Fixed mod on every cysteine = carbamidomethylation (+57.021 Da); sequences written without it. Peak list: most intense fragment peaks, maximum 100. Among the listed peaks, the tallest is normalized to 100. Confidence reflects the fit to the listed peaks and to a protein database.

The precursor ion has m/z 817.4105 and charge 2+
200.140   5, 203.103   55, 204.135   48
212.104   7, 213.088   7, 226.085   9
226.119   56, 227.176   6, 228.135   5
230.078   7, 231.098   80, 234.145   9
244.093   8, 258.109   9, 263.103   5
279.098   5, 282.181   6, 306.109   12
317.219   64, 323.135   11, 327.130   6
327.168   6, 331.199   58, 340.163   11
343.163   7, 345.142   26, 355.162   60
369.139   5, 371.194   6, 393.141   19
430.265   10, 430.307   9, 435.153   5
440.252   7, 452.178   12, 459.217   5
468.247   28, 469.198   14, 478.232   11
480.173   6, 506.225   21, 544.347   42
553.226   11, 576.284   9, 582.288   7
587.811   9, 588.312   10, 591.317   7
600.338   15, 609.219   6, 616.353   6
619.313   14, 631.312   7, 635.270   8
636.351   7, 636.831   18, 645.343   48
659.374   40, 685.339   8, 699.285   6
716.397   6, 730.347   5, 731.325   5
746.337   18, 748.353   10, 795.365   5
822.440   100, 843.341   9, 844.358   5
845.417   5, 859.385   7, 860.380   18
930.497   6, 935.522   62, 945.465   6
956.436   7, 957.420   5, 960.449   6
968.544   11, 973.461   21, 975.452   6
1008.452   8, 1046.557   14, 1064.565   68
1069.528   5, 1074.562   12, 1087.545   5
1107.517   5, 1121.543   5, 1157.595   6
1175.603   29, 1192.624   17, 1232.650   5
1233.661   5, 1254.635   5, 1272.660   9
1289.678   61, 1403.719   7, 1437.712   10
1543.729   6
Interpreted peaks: nothing assigned
First choice: none found
Precursor neutral mass: 1632.806 Da

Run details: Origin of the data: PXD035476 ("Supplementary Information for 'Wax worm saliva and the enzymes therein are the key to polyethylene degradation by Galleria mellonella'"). Taxonomy: Galleria mellonella. Recorded for this sample: material: saliva; time: larva; medium: beeswax. The digest was prepared with trypsin. Instrument for these spectra: Q Exactive HF.